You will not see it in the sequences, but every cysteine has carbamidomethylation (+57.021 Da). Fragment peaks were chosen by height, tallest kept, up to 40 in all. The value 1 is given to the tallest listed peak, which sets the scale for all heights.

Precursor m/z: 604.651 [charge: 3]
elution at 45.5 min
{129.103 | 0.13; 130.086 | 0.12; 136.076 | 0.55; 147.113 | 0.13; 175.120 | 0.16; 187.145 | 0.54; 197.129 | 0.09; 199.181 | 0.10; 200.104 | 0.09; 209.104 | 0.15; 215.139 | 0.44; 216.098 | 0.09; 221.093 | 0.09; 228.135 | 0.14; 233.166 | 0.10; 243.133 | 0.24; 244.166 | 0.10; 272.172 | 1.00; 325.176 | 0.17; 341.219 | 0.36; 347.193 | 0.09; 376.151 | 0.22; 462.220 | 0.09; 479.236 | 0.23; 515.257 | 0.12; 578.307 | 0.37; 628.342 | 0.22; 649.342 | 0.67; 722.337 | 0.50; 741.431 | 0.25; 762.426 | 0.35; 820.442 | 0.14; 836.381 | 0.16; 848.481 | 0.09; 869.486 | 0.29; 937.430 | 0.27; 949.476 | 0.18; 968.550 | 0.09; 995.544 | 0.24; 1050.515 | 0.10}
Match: HANVGVALLTNPYDAEK
Estimated confidence: 99%
Could also be: none
PTMs: none
Theoretical neutral mass: 1810.9214 Da
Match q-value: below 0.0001
Precursor neutral mass: 1810.931 Da
Order not shown by the fragments: H1-A2, N3-G5, P12-Y13, A15-E16
Matched peaks: 129.10 = y1-18, 130.09 = y1-17, 136.08 = imm. Y, 147.11 = y1, 187.15 = internal LT-28, 197.13 = internal LT-18, 209.10 = b2, 215.14 = internal LT, 216.10 = internal TN, 228.14 = internal GVA, 325.18 = b7(2+), 341.22 = internal GVAL, 347.19 = y3, 376.15 = internal PYD, 462.22 = y4, 479.24 = b5, 578.31 = b6, 649.34 = b7, 722.34 = y6, 762.43 = b8, 836.38 = y7, 937.43 = y8, 1050.52 = y9

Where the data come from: Peptides were generated by digestion with trypsin. Peptide fragmentation: HCD.